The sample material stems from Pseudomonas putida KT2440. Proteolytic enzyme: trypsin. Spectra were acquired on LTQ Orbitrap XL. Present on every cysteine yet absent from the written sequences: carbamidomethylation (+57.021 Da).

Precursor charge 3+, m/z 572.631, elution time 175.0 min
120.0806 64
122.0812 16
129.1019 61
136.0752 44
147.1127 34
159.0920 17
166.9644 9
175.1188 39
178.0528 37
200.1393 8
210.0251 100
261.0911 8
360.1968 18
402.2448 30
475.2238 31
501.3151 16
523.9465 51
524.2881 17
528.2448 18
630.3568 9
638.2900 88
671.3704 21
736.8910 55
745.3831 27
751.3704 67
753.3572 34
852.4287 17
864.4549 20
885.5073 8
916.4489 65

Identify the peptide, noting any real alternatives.
APVMEPQVLLYDANR, firm, 99%

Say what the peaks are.
y5 (638.2900), y6 (751.3704), imm(Y) (136.0752), y1 (175.1188), b7 (753.3572), y4 (475.2238), y7 (864.4549), b5 (528.2448), y3 (360.1968), b8 (852.4287)

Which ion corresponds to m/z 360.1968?
That's y3 at m/z 360.1968, in other words the last 3 residues (ANR), charge 1+.

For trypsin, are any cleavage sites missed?
No site was missed.